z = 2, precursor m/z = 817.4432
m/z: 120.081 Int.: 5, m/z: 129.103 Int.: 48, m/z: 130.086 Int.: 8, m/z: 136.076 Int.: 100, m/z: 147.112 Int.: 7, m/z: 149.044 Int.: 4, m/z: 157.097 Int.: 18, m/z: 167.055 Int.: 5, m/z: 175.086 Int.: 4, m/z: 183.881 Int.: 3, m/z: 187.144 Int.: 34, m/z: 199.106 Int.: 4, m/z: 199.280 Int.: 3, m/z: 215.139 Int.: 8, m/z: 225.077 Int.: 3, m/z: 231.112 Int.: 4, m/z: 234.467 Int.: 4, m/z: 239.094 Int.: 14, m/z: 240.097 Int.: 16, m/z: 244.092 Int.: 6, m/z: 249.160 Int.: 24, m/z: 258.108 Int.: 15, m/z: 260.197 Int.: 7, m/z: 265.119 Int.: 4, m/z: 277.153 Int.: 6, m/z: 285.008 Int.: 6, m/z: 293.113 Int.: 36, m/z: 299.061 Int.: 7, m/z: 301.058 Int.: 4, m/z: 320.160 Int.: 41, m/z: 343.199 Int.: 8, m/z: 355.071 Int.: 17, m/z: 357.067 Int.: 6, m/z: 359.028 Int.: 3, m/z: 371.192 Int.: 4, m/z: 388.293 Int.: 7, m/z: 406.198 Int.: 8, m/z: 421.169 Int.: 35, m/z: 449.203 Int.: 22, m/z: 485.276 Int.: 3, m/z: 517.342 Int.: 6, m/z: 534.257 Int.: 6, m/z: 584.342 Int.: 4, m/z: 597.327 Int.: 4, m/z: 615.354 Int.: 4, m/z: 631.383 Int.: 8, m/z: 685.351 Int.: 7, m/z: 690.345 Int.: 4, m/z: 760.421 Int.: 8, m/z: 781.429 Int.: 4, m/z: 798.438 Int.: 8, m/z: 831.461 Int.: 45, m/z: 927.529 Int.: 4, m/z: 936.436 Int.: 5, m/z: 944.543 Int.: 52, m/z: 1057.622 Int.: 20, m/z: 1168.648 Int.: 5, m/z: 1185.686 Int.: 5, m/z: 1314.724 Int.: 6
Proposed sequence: [+43.0058]-LYEQILAENEKLK
Conf.: 99%
Molecular formula: C73H120N18O24
Explained intensity: 72%
Backbone bonds with an ion: 12 of 12
Protein match: Protein phosphatase 1 regulatory subunit 12A (PPP1R12A, O14974)
Residues: 935-947
Organism: Homo sapiens
Neutral mass: 1632.872 Da
Stretches of unproven order: none
Peak assignments: 147.112 y1 +K | 260.197 y2 +L | 388.293 y3 +K | 517.342 y4 +E | 631.383 y5 +N | 760.421 y6 +E | 831.461 y7 +A | 944.543 y8 +L | 1057.622 y9 +I | 1185.686 y10 +Q | 1314.724 y11 +E | 157.097 b1 +[+43.0058]-L | 320.160 b2 +Y | 449.203 b3 +E | 690.345 b5 +QI | 130.086 y1-NH3 | 927.529 y8-NH3 | 1168.648 y10-NH3 | 584.342 y10-H2O++ | 129.103 a1 | 240.097 int(EQ-H2O) | 244.092 int(EN) | 258.108 int(EQ) | 265.119 int(YE-CO) | 293.113 int(YE) | 371.192 int(EQI) | 421.169 int(YEQ) | 485.276 int(NEKL) | 534.257 int(YEQI) | 136.076 Y immonium

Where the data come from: The sample was obtained from Homo sapiens. Sample details: material: lung tissue; clinical group: lung squamous cell carcinoma tumor; method: label-free LC-MS/MS, Q Exactive, basic reversed-phase fractionation; fraction: bRPLC fraction 09. Proteolysis: trypsin. Dissociation method: HCD.